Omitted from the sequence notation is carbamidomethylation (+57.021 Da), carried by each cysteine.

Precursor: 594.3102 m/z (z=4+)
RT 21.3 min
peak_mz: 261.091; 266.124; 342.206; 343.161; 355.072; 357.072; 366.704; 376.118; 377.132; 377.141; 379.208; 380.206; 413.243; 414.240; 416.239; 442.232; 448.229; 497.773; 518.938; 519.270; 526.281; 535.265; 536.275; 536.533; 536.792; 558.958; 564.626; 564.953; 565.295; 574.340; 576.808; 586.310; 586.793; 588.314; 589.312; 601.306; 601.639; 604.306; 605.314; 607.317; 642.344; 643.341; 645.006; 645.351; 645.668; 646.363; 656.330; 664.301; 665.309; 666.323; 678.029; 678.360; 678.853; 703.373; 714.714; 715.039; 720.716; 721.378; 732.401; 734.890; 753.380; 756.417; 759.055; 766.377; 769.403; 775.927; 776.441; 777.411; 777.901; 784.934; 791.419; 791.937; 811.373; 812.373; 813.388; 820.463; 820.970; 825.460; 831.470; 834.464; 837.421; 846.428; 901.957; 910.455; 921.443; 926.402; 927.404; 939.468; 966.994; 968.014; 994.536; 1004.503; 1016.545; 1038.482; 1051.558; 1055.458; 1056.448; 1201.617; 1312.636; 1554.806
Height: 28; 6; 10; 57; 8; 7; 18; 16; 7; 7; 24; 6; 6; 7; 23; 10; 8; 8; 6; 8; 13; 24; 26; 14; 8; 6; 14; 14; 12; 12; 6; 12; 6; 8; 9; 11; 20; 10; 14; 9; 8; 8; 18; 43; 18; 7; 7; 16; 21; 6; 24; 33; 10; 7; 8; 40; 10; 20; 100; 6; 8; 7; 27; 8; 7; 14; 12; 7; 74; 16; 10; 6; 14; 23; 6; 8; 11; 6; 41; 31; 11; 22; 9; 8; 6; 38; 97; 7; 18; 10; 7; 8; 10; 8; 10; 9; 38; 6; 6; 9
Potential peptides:
* VDQVIQHPTFGTGYVSAVRGDK: 0.99
Modifications: none; Elemental formula: C105H164N30O33; Monoisotopic mass: 2373.2077 Da; Mass error: +1.7 ppm; Explained intensity: 42%; Bonds covered: 15 of 21; Taxon: Myxococcus xanthus; Neutral mass: 2373.212 Da
Peak identities: 343.161 b3, 366.704 y7 2+, 379.208 internal IQH, 414.240 a4, 416.239 y8 2+, 442.232 b4, 497.773 y9 2+, 518.938 y15 3+, 519.270 y15 3+ isotope, 526.281 y10 2+, 564.626 y16 3+, 574.340 y5, 576.808 y11 2+, 605.314 y12 2+, 607.317 y17 3+, 645.006 y18 3+, 678.029 y19 3+, 678.360 y19 3+ isotope, 678.853 y13 2+, 720.716 y20 3+, 732.401 y7, 759.055 y21 3+, 777.901 y15 2+, 831.470 y8, 837.421 y16-H2O 2+, 846.428 y16 2+, 901.957 y17-NH3 2+, 910.455 y17 2+, 966.994 y18 2+, 994.536 y9, 1016.545 y19 2+, 1051.558 y10, 1554.806 y15
Probably co-isolated: MEDFESSWR [z=2] - 261.091 b2, 376.118 b3, 448.229 y3, 535.265 y4, 811.373 y6, 926.402 y7

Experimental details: Sample origin: Myxococcus xanthus DK 1622. Conditions of this sample: strain: DK1622 background; material: cells. enzyme=trypsin. Mass spectrometer: Orbitrap Exploris 480. Fragmentation method: HCD.